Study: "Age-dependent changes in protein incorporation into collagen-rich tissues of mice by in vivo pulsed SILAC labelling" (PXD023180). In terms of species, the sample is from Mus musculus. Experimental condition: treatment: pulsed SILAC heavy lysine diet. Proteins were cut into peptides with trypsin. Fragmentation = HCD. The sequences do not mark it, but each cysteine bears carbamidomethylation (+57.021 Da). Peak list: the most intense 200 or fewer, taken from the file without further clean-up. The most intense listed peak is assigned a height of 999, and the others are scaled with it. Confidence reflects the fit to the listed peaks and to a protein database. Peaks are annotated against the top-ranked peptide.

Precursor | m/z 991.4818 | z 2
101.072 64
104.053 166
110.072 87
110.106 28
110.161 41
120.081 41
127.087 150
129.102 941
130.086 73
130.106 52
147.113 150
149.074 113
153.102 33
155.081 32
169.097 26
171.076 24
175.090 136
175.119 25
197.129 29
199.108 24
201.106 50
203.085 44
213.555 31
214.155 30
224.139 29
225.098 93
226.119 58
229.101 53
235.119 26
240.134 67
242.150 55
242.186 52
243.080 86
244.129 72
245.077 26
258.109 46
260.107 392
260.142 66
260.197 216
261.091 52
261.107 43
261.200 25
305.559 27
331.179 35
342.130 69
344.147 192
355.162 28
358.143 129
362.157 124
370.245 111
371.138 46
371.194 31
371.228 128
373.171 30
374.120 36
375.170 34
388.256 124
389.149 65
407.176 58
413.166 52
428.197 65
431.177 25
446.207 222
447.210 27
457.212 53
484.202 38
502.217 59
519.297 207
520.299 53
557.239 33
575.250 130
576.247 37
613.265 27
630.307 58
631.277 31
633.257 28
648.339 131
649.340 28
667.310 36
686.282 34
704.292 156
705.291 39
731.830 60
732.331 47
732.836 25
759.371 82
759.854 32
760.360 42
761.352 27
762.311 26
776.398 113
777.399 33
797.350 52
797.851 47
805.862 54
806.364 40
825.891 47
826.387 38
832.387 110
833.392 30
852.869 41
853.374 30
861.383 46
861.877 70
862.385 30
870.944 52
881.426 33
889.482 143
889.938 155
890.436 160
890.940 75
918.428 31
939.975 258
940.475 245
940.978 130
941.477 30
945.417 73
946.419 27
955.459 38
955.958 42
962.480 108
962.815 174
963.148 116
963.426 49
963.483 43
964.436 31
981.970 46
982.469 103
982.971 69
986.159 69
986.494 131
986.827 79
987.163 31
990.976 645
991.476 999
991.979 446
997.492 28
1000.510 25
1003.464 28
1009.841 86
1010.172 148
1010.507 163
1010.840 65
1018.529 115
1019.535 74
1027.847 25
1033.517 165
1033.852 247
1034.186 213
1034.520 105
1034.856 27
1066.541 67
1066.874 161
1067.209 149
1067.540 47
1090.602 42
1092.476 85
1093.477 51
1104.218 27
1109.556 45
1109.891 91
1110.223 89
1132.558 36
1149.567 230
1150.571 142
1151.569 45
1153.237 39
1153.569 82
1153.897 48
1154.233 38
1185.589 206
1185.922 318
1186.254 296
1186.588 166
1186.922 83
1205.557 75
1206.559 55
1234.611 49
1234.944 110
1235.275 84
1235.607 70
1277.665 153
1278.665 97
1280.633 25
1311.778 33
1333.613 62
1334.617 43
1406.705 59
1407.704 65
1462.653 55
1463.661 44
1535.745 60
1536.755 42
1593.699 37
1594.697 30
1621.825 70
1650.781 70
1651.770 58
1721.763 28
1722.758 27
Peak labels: 991.476: precursor^2+ isotope; 129.102: y1-18; 990.976: precursor^2+; 991.979: precursor^2+ 2nd isotope; 1149.567: y9; 446.207: b4; 260.197: y2; 519.297: y4; 104.053: imm M; 890.436: y14^2+ isotope; 704.292: b6; 889.938: y14^2+; 1277.665: y10; 147.113: y1; 889.482: y7; 1150.571: y9 isotope; 175.090: a2; 648.339: y5; 575.250: b5; 371.228: y3-17; 388.256: y3; 1018.529: y8; 776.398: y6; 370.245: y3-18; 832.387: b7; 982.469: precursor-17^2+; 1278.665: y10 isotope; 1092.476: b9; 759.371: y6-17; 1205.557: b10; 890.940: y14^2+ 2nd isotope; 1019.535: y8 isotope; 945.417: b8-18; 130.086: y1-17; 861.877: b14^2+ isotope; 1650.781: y13; 982.971: precursor-17^2+ isotope; 428.197: b4-18; 1407.704: y11 isotope; 389.149: internal QEM; 101.072: imm Q; 1333.613: b11; 1535.745: y12; 731.830: b12^2+; 1406.705: y11; 502.217: internal KDEE; 1206.559: b10 isotope; 1462.653: b12; 520.299: y4 isotope; 130.106: y1-18 isotope; 797.350: b13^2+; 242.186: y2-18; 1093.477: b9 isotope; 963.426: b8; 732.331: b12^2+ isotope; 825.891: y13^2+; 797.851: b13^2+ isotope; 981.970: precursor-18^2+; 371.138: internal QEM-18; 861.383: b14^2+; 1151.569: y9 2nd isotope; 203.085: b2; 1463.661: b12 isotope; 1334.617: b11 isotope; 1536.755: y12 isotope; 955.958: y15^2+ isotope; 852.869: b14-17^2+; 705.291: b6 isotope; 955.459: y15^2+; 826.387: y13^2+ isotope; 576.247: b5 isotope; 1593.699: b13; 374.120: internal DEE; 667.310: b11^2+; 331.179: b3; 686.282: b6-18; 375.170: internal MKD; 881.426: y14-17^2+; 557.239: b5-18; 777.399: y6 isotope; 964.436: b8 isotope; 371.194: internal ELQ; 853.374: b14-17^2+ isotope; 833.392: b7 isotope; 373.171: internal KDE; 862.385: b14^2+ 2nd isotope; 1594.697: b13 isotope; 355.162: internal KDE-18; 649.340: y5 isotope; 1721.763: b14; 946.419: b8-18 isotope; 447.210: b4 isotope; 1722.758: b14 isotope; 1000.510: y8-18; 261.200: y2 isotope; 732.836: b12^2+ 2nd isotope
Proposed peptide: AMKDEEKMELQEMQLK picked at isotope +1
Confidence in the match: strong, 90%
Also possible: none
Modified residues: none
Elemental formula: C82H141N21O29S3
Calculated monoisotopic mass: 1979.9366 Da